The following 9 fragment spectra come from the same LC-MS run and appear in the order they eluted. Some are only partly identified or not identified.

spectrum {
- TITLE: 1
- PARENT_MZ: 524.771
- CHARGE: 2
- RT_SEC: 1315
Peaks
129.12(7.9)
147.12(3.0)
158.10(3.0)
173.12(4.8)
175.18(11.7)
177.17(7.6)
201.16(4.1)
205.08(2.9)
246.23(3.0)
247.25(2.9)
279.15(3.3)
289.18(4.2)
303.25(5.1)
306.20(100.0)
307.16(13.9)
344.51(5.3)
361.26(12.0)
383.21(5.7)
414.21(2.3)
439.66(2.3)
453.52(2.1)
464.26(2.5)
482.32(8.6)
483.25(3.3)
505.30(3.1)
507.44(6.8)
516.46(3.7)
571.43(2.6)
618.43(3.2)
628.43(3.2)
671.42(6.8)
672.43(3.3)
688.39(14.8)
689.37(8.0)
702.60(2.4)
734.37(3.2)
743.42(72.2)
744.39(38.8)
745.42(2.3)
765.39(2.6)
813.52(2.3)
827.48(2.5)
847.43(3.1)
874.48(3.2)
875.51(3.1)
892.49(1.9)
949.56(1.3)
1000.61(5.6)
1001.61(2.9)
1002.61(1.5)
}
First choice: GFRPGLDMR
ID confidence: firm, 99%
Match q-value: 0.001
Marked peaks: 175.18 is y1, 306.20 is y2, 688.39 is y6, 205.08 is b2, 361.26 is b3, 628.43 is b6, 743.42 is b7, 874.48 is b8, 158.10 is y1-NH3, 289.18 is y2-NH3, 671.42 is y6-NH3, 827.48 is y7-NH3, 177.17 is a2, 672.43 is y6-NH3 iso1, 689.37 is y6 iso1, 744.39 is b7 iso1

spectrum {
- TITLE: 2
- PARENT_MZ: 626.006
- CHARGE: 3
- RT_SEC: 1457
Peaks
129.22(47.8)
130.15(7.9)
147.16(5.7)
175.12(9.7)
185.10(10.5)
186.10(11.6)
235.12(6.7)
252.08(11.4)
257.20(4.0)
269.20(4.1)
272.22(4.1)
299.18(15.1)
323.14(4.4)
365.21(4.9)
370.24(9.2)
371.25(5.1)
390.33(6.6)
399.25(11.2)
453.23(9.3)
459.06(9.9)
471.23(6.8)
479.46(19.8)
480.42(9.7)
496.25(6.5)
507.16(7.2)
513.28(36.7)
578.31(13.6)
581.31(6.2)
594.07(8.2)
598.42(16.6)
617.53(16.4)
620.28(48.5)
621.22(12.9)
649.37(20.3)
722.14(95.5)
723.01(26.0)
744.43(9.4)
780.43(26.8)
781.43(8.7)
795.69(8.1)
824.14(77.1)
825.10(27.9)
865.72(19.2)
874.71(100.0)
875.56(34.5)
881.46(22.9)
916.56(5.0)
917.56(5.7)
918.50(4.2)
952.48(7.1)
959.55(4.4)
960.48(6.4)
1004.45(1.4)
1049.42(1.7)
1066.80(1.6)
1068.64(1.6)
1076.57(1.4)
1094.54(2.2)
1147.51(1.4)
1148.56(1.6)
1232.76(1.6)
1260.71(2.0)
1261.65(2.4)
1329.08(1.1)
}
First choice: KTLLGSSDNVATVSNIEK
ID confidence: good, 90%
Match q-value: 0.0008
Marked peaks: 147.16 is y1, 252.08 is y4²⁺, 960.48 is y9, 824.14 is y16²⁺, 874.71 is y17²⁺, 513.28 is b5, 257.20 is b5²⁺, 916.56 is b9, 459.06 is b9²⁺, 594.07 is b12²⁺, 744.43 is b15²⁺, 129.22 is y1-H2O, 496.25 is b5-NH3, 865.72 is b17²⁺ or y17-H2O²⁺, 620.28 is p-H2O³⁺

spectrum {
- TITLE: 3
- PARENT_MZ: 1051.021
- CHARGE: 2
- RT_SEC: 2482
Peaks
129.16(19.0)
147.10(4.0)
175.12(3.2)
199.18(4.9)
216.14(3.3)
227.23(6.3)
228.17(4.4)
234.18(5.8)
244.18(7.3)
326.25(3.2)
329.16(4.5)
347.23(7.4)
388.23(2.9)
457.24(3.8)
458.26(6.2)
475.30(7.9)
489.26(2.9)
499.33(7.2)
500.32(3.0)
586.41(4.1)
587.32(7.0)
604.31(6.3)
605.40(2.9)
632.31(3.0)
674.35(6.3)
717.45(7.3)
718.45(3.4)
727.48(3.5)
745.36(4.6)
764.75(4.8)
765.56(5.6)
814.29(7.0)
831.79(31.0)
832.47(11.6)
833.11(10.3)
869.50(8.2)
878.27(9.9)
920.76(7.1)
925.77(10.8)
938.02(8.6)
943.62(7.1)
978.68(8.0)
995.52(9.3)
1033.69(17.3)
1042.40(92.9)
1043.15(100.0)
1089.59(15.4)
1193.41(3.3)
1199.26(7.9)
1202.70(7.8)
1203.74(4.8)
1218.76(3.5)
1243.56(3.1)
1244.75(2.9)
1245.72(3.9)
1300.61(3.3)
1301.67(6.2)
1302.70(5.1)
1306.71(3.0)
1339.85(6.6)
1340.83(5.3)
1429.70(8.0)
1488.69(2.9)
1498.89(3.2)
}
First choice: QSMKESAHLGWELEQLSK
ID confidence: firm, 99%
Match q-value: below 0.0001
Marked peaks: 147.10 is y1, 234.18 is y2, 717.45 is y6, 1089.59 is y9, 1202.70 is y10, 1339.85 is y11, 943.62 is y16²⁺, 129.16 is y1-H2O, 199.18 is b2-NH3, 329.16 is b3-H2O, 674.35 is b6-NH3, 745.36 is b7-NH3, 995.52 is b9-NH3, 878.27 is y15²⁺ or b15²⁺, 1042.40 is p-H2O²⁺, 718.45 is y6 iso1, 1203.74 is y10 iso1, 1340.83 is y11 iso1

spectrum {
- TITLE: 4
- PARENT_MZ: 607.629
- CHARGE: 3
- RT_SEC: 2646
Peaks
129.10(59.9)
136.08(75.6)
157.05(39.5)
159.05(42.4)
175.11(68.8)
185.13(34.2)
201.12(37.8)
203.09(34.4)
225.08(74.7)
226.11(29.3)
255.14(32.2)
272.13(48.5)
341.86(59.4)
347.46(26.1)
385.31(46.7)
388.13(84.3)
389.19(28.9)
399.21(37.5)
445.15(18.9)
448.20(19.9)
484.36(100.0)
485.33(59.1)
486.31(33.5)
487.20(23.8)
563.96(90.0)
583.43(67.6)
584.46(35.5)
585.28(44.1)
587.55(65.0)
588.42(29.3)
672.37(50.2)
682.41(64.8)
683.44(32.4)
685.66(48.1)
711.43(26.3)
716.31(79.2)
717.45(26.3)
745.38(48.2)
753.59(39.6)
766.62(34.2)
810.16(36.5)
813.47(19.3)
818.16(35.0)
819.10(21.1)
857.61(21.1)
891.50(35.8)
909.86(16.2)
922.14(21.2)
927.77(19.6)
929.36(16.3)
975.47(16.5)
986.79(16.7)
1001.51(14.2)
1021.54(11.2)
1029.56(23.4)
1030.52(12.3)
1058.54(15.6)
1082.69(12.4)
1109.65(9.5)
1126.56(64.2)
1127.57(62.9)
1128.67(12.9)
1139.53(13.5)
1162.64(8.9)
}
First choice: RLERQDELSSSEESR
ID confidence: tentative, 45%
Also possible: AENMHM(ox)TELYLSLPR [speculative, 25%]
Marked peaks under the best match: 175.11 is y1, 448.20 is y8²⁺, 399.21 is b3, 716.31 is b12²⁺, 157.05 is y1-H2O, 1109.65 is b9-H2O, 129.10 is a1

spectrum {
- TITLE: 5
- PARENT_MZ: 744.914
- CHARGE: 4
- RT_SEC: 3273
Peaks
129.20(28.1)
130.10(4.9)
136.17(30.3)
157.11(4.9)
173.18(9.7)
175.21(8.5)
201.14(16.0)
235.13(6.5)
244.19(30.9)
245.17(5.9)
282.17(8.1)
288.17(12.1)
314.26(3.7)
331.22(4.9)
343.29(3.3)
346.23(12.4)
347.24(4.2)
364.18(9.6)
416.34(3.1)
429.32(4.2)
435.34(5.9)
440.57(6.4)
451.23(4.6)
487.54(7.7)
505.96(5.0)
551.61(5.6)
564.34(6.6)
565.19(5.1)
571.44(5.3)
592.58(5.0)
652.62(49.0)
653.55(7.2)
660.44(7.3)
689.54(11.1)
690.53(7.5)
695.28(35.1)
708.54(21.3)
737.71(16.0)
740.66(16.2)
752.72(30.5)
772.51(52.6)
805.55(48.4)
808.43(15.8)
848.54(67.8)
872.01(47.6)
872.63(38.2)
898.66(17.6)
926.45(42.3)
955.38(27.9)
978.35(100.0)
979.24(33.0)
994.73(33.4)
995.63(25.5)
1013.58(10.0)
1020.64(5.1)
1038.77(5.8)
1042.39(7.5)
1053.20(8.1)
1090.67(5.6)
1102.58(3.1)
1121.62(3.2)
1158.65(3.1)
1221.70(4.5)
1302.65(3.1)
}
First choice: LSYAEVCQKPPKEPSPVLVQPLRELR
ID confidence: firm, 99%
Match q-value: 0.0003
Marked peaks: 175.21 is y1, 288.17 is y2, 505.96 is y8²⁺, 660.44 is y11²⁺, 752.72 is y13²⁺, 978.35 is y17²⁺, 652.62 is y17³⁺, 1042.39 is y18²⁺, 695.28 is y18³⁺, 772.51 is y20³⁺, 805.55 is y21³⁺, 848.54 is y22³⁺, 872.01 is y23³⁺, 926.45 is y24³⁺, 955.38 is y25³⁺, 201.14 is b2, 364.18 is b3, 435.34 is b4, 564.34 is b5, 737.71 is b13²⁺, 157.11 is y1-H2O, 346.23 is b3-H2O, 1102.58 is b10-NH3, 173.18 is a2, 808.43 is y14-NH3²⁺ or y14-H2O²⁺, 740.66 is p-H2O⁴⁺, 136.17 is imm Y

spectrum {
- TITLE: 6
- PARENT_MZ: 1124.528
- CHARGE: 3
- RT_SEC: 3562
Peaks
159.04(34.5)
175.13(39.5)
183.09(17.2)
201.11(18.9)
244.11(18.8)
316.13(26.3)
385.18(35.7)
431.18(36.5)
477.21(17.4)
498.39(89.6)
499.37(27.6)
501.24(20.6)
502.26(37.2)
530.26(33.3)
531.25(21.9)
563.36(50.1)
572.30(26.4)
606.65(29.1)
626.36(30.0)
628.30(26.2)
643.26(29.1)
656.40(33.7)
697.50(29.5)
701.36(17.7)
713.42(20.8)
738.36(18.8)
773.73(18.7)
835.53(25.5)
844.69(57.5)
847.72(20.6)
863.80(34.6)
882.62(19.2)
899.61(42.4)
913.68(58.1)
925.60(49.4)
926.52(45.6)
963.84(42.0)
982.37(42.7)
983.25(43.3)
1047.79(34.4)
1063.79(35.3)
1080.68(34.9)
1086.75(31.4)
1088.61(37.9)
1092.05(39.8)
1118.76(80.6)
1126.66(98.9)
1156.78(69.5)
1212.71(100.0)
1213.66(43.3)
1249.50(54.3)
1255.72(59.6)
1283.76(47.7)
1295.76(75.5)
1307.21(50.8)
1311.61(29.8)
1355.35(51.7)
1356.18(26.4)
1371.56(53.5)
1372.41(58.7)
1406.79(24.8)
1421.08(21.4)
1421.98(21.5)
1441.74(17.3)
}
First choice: ERWALSTEDANASDPSAEGTASPESDAQPLIR
ID confidence: good, 90%
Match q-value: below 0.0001
Marked peaks: 175.13 is y1, 498.39 is y4, 626.36 is y5, 697.50 is y6, 899.61 is y8, 563.36 is y10²⁺, 1212.71 is y11, 1283.76 is y12, 1441.74 is y14, 913.68 is y18²⁺, 656.40 is b5, 1088.61 is b9, 1080.68 is b21²⁺, 882.62 is y8-NH3, 1118.76 is p-H2O³⁺, 159.04 is imm W, 499.37 is y4 iso1, 1213.66 is y11 iso1

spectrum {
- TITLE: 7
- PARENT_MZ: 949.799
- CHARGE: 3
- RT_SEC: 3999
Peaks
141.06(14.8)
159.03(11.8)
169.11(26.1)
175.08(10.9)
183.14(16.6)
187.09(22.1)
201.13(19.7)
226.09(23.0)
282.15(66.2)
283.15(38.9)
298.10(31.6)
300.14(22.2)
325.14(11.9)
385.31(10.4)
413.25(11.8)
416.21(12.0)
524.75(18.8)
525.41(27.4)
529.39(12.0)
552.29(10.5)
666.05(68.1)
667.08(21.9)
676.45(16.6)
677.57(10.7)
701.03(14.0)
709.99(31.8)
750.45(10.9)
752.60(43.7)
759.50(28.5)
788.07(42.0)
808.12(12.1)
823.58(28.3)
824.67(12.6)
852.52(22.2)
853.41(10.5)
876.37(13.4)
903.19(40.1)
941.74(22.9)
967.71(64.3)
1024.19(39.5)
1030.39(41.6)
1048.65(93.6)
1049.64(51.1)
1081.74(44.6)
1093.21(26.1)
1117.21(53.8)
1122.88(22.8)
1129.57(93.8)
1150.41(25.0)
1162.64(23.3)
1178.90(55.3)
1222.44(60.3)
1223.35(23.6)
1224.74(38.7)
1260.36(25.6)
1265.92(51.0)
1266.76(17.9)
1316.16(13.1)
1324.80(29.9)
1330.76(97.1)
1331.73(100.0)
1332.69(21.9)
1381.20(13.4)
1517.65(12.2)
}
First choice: GEMSSGDSNTRAPQVPANPQFFLIQR
ID confidence: firm, 99%
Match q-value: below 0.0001
Marked peaks: 175.08 is y1, 416.21 is y3, 529.39 is y4, 676.45 is y5, 823.58 is y6, 1048.65 is y8, 524.75 is y8²⁺, 1162.64 is y9, 1330.76 is y11, 666.05 is y11²⁺, 941.74 is y16²⁺, 1150.41 is y20²⁺, 1178.90 is y21²⁺, 1222.44 is y22²⁺, 1265.92 is y23²⁺, 187.09 is b2, 709.99 is b14²⁺, 1517.65 is b15, 759.50 is b15²⁺, 808.12 is b16²⁺, 169.11 is b2-H2O, 300.14 is b3-H2O, 701.03 is b14-H2O²⁺, 750.45 is b15-H2O²⁺, 159.03 is a2, 824.67 is y6 iso1, 1049.64 is y8 iso1

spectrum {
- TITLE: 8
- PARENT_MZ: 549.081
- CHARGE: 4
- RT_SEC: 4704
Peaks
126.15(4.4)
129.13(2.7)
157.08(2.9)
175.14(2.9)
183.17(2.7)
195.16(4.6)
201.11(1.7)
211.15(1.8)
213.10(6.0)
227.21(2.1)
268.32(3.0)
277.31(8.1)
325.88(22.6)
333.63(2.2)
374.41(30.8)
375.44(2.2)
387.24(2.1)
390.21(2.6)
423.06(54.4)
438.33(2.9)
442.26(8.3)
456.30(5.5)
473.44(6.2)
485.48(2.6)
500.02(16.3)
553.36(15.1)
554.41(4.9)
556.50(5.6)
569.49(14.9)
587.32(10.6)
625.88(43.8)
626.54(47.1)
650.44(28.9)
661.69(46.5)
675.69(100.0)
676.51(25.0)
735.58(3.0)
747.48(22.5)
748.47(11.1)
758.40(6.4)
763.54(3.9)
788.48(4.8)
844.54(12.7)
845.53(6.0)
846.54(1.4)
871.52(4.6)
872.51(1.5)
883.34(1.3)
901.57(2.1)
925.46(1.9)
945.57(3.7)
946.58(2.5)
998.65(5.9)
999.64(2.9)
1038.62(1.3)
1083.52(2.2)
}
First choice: RFPADLRLPALVPPPPPALR
ID confidence: firm, 99%
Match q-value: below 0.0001
Marked peaks: 175.14 is y1, 456.30 is y4, 553.36 is y5, 277.31 is y5²⁺, 650.44 is y6, 325.88 is y6²⁺, 747.48 is y7, 374.41 is y7²⁺, 844.54 is y8, 423.06 is y8²⁺, 945.57 is y18²⁺, 587.32 is b5, 485.48 is b8²⁺, 569.49 is b10²⁺, 625.88 is b11²⁺, 675.69 is b12²⁺, 157.08 is y1-H2O, 438.33 is y4-H2O, 763.54 is b14-H2O²⁺, 129.13 is a1, 554.41 is y5 iso1, 748.47 is y7 iso1, 845.53 is y8 iso1

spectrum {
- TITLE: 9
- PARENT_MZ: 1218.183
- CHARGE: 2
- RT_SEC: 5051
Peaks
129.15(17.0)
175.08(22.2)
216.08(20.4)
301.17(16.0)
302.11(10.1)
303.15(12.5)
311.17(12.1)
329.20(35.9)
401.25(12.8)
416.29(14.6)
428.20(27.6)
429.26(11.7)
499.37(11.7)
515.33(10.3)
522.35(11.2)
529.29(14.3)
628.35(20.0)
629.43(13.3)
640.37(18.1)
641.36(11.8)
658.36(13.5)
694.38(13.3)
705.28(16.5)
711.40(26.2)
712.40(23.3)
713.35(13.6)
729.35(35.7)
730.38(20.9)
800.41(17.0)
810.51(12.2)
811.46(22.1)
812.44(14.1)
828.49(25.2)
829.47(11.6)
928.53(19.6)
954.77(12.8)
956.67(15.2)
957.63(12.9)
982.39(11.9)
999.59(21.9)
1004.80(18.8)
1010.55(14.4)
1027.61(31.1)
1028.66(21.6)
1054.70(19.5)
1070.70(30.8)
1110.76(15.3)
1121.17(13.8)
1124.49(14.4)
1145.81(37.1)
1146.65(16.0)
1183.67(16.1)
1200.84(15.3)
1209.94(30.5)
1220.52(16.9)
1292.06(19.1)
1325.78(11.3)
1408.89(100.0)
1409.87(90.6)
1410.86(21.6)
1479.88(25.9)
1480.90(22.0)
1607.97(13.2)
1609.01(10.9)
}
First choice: NTLVTEAVQAPQLAAEAVNVIKR
ID confidence: firm, 99%
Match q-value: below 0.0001
Marked peaks: 175.08 is y1, 303.15 is y2, 416.29 is y3, 515.33 is y4, 629.43 is y5, 928.53 is y8, 999.59 is y9, 1070.70 is y10, 1183.67 is y11, 1408.89 is y13, 1479.88 is y14, 1607.97 is y15, 1004.80 is y19²⁺, 1110.76 is y21²⁺, 216.08 is b2, 329.20 is b3, 428.20 is b4, 529.29 is b5, 658.36 is b6, 729.35 is b7, 828.49 is b8, 1027.61 is b10, 1124.49 is b11, 311.17 is b3-H2O, 640.37 is b6-H2O, 711.40 is b7-H2O, 810.51 is b8-H2O, 811.46 is b8-NH3, 1010.55 is b10-NH3, 301.17 is a3, 800.41 is a8, 730.38 is b7 iso1, 812.44 is b8-NH3 iso1, 829.47 is b8 iso1, 1028.66 is b10 iso1, 1409.87 is y13 iso1, 1480.90 is y14 iso1, 1609.01 is y15 iso1

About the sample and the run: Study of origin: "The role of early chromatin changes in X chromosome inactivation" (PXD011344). Source species: Mus musculus. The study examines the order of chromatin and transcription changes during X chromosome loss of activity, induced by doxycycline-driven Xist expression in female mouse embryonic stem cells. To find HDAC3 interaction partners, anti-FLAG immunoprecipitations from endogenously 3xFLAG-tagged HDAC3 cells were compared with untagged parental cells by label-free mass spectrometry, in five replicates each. Sample conditions: strain: TX1072 female embryonic stem cell line or derived clone; material: embryonic stem cell nuclear extract; extract: anti-FLAG immunoprecipitation, on-bead digest. The digestion used trypsin. Acquisition details: instrument Orbitrap Fusion, fragmentation HCD. Low-resolution MS/MS; allow 0.5 m/z on fragment masses.